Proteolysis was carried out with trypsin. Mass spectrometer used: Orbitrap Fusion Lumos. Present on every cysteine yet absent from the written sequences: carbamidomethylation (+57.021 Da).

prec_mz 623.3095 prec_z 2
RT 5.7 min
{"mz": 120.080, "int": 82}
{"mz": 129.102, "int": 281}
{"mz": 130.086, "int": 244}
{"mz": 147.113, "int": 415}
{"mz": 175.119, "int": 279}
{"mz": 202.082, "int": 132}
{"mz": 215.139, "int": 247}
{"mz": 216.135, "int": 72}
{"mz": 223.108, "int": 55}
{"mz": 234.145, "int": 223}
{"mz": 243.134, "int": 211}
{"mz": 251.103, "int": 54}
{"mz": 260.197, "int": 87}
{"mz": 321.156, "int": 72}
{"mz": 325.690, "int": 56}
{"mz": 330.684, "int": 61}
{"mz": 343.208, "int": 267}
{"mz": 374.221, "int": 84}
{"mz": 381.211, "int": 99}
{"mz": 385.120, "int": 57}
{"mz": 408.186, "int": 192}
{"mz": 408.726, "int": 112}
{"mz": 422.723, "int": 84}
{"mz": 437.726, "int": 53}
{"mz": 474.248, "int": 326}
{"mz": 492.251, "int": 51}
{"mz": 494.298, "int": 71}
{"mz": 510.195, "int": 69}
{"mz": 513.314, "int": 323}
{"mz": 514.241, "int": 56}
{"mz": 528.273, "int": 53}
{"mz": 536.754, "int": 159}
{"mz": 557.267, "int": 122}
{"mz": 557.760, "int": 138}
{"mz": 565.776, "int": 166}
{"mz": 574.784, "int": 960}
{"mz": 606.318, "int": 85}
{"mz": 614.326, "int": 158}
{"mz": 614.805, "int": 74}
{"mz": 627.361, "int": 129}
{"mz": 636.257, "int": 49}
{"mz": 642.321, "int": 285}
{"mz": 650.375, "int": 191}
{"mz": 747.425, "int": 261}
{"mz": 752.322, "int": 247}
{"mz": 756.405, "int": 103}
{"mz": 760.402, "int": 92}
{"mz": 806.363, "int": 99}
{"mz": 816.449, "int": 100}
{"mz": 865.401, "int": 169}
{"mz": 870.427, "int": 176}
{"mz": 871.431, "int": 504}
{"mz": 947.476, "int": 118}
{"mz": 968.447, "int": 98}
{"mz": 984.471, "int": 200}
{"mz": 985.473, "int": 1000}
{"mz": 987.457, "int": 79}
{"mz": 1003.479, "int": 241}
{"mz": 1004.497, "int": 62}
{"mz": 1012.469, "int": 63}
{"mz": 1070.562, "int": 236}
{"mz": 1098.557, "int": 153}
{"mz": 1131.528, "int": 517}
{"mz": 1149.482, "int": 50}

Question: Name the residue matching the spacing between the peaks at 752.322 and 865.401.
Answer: The spacing of 113.079 matches leucine or isoleucine (L/I), whose residue mass is 113.084.

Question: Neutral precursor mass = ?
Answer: Take the m/z, subtract 1.00728, multiply what remains by 2, and you get 1244.604 Da.

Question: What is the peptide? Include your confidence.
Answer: LEENHELFSK
Reliability: high

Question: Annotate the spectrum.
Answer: imm(F) 120.080; y1-H2O 129.102; y1-NH3 130.086; y1 147.113; a2 215.139; y2-H2O 216.135; y2 234.145; b2 243.134; y3 381.211; y7²⁺ 437.726; y4 494.298; internal-EENH 510.195; y9-H2O²⁺ 557.760; y5-NH3 606.318; precursor-NH3²⁺ 614.805; b6 752.322; y6 760.402; b7 865.401; a8 984.471; y8-H2O 985.473; y8 1003.479; b8 1012.469

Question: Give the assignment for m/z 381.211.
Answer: For m/z 381.211, the assignment is y3: the last 3 residues (FSK), charge 1+.